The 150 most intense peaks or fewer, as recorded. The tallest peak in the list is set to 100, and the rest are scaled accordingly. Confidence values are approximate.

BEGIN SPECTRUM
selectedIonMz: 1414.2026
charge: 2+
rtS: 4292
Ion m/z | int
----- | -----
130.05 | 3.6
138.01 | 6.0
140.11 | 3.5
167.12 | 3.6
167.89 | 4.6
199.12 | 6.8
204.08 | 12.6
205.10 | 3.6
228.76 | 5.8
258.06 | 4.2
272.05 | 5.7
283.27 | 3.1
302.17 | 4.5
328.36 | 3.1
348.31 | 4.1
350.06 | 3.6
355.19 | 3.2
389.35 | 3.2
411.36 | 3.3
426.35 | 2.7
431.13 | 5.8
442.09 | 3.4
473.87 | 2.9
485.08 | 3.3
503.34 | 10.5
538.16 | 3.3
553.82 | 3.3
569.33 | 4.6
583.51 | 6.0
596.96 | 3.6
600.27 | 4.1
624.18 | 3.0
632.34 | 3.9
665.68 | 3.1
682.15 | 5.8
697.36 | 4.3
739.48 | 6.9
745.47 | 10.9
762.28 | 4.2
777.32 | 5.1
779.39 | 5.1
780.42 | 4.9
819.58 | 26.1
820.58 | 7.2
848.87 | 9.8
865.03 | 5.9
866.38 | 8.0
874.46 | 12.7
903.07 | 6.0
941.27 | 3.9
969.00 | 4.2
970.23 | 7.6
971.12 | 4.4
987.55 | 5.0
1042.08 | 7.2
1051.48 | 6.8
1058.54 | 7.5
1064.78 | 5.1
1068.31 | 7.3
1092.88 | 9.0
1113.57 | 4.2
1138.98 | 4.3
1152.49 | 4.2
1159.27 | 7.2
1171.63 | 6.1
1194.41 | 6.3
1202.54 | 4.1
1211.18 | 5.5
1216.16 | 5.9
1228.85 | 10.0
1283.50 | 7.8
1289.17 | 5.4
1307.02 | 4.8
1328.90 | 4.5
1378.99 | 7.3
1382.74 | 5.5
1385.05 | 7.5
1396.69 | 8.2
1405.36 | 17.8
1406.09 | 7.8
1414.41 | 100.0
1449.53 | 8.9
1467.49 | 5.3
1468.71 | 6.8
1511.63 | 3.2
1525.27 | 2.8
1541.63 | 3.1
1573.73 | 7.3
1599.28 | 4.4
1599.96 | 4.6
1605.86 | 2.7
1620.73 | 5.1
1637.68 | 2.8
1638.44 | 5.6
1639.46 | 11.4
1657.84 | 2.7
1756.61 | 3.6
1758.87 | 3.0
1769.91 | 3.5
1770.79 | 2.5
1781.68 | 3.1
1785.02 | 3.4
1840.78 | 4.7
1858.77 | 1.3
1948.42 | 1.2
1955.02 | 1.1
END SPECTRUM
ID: SQESHISNSVTSGENVIAIELELENK (prob. 0.98)
Mods: none | Molecular formula: C118H195N33O47 | Calculated mass: 2826.3883 Da | Precursor error: +0.8 ppm | Matched intensity: 18% | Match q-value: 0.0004 | Protein match: A-kinase anchor protein 5 (Akap5, D3YVF0) | Measured neutral mass: 2826.391 Da
Peak assignments: 199.12 b2-17 | 503.34 y4 | 569.33 b5 | 632.34 y5 | 745.47 y6 | 866.38 b8-17 | 874.46 y7 | 987.55 y8 | 1051.48 b10-18 | 1058.54 y9 | 1152.49 b11-18 | 1171.63 y10 | 1405.36 parent-18^2 | 1657.84 y15 | 1758.87 y16 | 1769.91 b17 | 1770.79 b17 iso1 | 1840.78 b18

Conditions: The sample originates from Mus musculus. Experimental condition: strain: Swiss; material: brain synaptic membrane fraction; time: postnatal day 15; extract: co-immunoprecipitation, on-bead tryptic digest. Digest: trypsin. Measured on Orbitrap Fusion (HCD). Fragment m/z values are accurate only to about 0.5.